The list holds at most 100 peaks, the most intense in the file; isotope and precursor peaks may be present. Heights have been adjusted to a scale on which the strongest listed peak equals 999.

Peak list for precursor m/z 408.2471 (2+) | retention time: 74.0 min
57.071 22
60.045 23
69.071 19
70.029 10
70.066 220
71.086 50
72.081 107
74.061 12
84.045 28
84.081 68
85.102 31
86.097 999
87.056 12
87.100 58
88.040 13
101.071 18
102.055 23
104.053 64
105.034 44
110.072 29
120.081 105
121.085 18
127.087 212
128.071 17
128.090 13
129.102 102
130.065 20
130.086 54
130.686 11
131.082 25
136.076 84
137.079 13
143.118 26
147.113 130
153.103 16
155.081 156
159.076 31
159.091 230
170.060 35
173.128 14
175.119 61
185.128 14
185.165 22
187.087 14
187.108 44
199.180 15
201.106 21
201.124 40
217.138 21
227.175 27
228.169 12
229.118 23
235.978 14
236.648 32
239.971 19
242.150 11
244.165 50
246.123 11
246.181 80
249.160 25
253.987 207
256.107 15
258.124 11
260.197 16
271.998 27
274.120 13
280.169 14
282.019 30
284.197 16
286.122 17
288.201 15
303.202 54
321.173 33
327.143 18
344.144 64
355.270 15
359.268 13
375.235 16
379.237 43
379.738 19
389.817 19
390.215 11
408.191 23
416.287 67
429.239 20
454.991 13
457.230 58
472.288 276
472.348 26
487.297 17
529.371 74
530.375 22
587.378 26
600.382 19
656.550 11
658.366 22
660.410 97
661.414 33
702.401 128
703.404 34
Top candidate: GPMLLGVK at M+1
Estimated probability: 0.90
Formula: C37H67N9O9S
Measured neutral mass: 814.480 Da (M+1 peak)
Assigned peaks: 70.07 (Imm-P), 72.08 (Imm-V), 84.08 (Imm-K-NH3), 86.10 (Imm-L/I), 87.10 (Imm-L/I M+1), 104.05 (Imm-M), 127.09 (a2), 128.09 (a2 M+1), 129.10 (y1-H2O), 130.09 (y1-NH3), 147.11 (y1), 155.08 (b2), 199.18 (int LL-CO), 227.18 (int LL), 228.17 (y2-H2O), 246.18 (y2), 258.12 (a3), 284.20 (int LLG), 286.12 (b3), 303.20 (y3), 379.24 (y7++), 379.74 (y7++ M+1), 416.29 (y4), 529.37 (y5), 530.38 (y5 M+1), 660.41 (y6), 661.41 (y6 M+1)
Likely also present: VEDLVIK (2+, m/z 408.25): 229.12 (b2), 260.20 (y2), 344.14 (b3), 359.27 (y3), 457.23 (b4), 472.35 (y4), 587.38 (y5)

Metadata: Taxon: Arabidopsis thaliana. Sample conditions: material: seedlings; time: 8 days growth, 6 h biotin labelling; medium: liquid medium; extract: streptavidin-purified biotinylated proteins, on-bead trypsin digest. Digestion of the proteins employed trypsin. Acquisition was done on Q Exactive Plus.